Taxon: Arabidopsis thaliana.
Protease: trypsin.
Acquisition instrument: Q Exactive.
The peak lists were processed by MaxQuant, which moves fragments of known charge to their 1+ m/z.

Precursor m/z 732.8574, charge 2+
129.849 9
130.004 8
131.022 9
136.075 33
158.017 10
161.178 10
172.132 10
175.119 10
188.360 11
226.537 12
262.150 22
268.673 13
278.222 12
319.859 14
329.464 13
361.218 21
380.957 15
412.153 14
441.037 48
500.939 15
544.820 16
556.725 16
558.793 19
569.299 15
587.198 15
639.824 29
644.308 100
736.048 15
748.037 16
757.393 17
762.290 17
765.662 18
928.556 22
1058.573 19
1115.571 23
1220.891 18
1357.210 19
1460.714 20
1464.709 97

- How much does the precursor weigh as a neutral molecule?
  1463.700 Da, calculated as (m/z − 1.00728) × 2.

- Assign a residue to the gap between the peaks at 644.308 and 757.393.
  The gap amounts to 113.085; the matching residue is leucine or isoleucine (L/I) at residue mass 113.084.

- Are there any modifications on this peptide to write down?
  No, none.

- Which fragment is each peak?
  - 175.119: y_1+
- 262.150: y_2+
- 644.308: y_6+
- 757.393: y_7+
- 1115.571: y_11+
- 639.824: y_12++
- 1464.709: parent+
- 136.075: immonium Y

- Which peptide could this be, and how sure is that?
  DAYGSTLLHSASSR (confidence 99%)

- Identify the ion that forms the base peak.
  For m/z 644.308, the assignment is y_6+: the last 6 residues (HSASSR), charge 1+.

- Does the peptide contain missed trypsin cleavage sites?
  No missed cleavages.

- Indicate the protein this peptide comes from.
  Uncharacterized protein (AN1_LOCUS11700, A0A654F3Y5), residues 222 to 235 (shared; other genes: 3).

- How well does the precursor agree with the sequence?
  Calculation gives m/z 732.8575, hence an error of -0.2 ppm.